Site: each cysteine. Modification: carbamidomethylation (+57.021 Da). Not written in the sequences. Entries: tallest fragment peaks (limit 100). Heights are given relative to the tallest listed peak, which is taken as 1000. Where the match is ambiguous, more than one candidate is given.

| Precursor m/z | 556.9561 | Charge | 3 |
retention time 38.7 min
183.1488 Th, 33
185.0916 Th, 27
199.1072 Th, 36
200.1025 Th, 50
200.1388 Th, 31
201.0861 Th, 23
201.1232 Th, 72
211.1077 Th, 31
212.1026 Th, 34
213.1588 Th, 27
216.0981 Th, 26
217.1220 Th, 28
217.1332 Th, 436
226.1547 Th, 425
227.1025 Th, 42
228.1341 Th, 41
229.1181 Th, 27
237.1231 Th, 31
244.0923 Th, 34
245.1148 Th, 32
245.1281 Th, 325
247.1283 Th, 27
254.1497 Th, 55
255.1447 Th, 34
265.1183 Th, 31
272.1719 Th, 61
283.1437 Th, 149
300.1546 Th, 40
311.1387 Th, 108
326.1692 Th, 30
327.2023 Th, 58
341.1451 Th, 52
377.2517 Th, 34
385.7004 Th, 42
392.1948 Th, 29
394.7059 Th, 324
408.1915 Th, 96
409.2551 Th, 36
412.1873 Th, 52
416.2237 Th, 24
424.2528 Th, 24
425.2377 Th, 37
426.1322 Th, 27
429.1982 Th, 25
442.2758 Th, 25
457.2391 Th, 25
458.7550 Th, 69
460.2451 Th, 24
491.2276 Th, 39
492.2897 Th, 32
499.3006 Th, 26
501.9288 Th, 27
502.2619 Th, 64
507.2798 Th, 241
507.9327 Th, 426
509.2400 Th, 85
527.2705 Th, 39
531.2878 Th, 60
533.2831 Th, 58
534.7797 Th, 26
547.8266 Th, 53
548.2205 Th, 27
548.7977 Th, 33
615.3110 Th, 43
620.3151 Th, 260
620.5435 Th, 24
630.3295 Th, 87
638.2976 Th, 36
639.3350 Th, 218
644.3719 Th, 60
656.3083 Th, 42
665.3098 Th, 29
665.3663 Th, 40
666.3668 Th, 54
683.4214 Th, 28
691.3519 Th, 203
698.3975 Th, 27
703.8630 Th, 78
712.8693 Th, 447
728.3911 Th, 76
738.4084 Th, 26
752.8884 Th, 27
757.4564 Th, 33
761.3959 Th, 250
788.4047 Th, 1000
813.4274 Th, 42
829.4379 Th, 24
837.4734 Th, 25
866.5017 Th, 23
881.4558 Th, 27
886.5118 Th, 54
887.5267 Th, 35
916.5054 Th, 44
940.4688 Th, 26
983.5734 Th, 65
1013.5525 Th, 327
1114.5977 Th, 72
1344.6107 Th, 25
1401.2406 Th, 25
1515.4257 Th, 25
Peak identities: 272.17 y2+, 533.28 y4+, 620.32 y5+, 691.35 y6+, 788.40 y7+, 394.71 y7++, 916.51 y8+, 458.76 y8++, 1013.55 y9+, 507.28 y9++, 1114.60 y10+, 639.34 y11++, 712.87 y12++, 761.40 y13++, 507.93 y13+++, 245.13 b2+, 392.19 b3+, 656.31 b5+, 881.46 b7+, 255.14 y2-NH3+, 385.70 y7-H2O++, 548.80 y10-H2O++, 630.33 y11-H2O++, 703.86 y12-H2O++, 752.89 y13-NH3++, 638.30 b5-H2O+, 217.13 a2+, 199.11 int TP, 212.10 int NP, 226.15 int PK, 237.12 int YT-CO, 265.12 int YT, 283.14 int FY-CO, 311.14 int FY, 327.20 int TPK, 408.19 int PFY, 412.19 int FYT, 424.25 int TPKP, 509.24 int PFYT
Best hit: FPFYTPKPASFNPR - very high
Mods: none
Monoisotopic mass: 1667.8460 Da
Precursor mass error: +0.3 ppm
Bond coverage: 11 of 13
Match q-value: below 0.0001
Source protein: Uncharacterized protein (CTHT_0040850, G0SA34)
Residues: 144-157
Organism: Chaetomium thermophilum
Precursor neutral mass: 1667.846 Da
Residues the ladder does not order: F11-N12, P13-R14

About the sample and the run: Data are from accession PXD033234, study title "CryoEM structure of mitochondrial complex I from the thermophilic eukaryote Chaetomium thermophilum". Organism(s): Thermochaetoides thermophila. Recorded for this sample: material: purified mitochondrial complex I. Digested with trypsin. The instrument in this experiment was Orbitrap Fusion Lumos; ions were fragmented by HCD.